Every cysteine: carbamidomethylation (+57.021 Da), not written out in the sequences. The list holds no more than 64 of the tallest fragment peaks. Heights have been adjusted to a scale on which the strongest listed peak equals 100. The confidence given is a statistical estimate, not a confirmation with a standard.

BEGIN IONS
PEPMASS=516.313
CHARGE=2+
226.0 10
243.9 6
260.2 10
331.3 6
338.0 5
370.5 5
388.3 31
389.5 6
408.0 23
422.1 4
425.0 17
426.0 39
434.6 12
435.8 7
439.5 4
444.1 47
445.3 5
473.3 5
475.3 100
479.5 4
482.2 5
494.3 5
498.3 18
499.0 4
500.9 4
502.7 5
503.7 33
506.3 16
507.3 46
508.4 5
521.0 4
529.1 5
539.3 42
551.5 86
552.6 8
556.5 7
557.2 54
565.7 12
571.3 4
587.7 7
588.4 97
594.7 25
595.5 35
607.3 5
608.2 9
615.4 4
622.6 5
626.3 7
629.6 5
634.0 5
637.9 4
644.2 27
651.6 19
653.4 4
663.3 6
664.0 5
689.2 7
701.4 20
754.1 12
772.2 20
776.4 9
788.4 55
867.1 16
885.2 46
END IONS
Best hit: GSVSLLSQLK (99%)
Elemental formula: C45H82N12O15; Calculated mass: 1030.6023 Da; Intensity explained: 54%; Backbone bonds with an ion: 7 of 9; Neutral mass: 1030.611 Da; Order not shown by the fragments: G1-V3
Peak assignments:
* 226.0 = b3-18
* 260.2 = y2
* 331.3 = b4
* 388.3 = y3
* 389.5 = y3 iso1
* 444.1 = b5
* 445.3 = b5 iso1
* 475.3 = y4
* 507.3 = precursor-18^2
* 539.3 = b6-18
* 557.2 = b6
* 571.3 = y5-17
* 588.4 = y5
* 626.3 = b7-18
* 644.2 = b7
* 701.4 = y6
* 772.2 = b8
* 788.4 = y7
* 885.2 = b9

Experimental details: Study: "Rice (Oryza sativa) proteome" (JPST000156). In terms of species, the sample is from Oryza sativa. The sample was digested using trypsin. Run on LTQ Orbitrap. Fragment masses are of low resolution, good to about 0.5 m/z.